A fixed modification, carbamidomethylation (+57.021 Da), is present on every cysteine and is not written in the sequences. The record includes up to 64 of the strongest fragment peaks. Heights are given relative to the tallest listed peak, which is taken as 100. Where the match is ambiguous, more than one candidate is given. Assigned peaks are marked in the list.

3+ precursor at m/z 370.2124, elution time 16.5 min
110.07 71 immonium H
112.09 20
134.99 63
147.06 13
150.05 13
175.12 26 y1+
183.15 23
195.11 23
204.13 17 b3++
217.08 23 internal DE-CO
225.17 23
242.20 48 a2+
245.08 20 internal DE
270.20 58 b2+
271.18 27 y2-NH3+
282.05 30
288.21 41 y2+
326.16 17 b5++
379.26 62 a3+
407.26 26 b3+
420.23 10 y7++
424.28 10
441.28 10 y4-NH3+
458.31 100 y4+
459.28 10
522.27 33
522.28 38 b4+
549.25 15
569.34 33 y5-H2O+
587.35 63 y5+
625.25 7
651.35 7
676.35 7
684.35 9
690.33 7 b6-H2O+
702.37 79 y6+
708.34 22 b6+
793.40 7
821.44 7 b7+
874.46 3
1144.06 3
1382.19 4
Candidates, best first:
#1 RLHDEGLIR (confident)
Precursor error: +0.4 ppm | Share of listed intensity explained: 71% | Bonds covered: 7 of 8 | Species: Oryctolagus cuniculus | Order not shown by the fragments: R1-L2

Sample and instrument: Source species: Oryctolagus cuniculus. Experimental condition: strain: paternal line R; material: seminal plasma; extract: 1D SDS-PAGE gel slices, in-gel trypsin digest. enzyme=trypsin. The instrument in this experiment was TripleTOF 5600.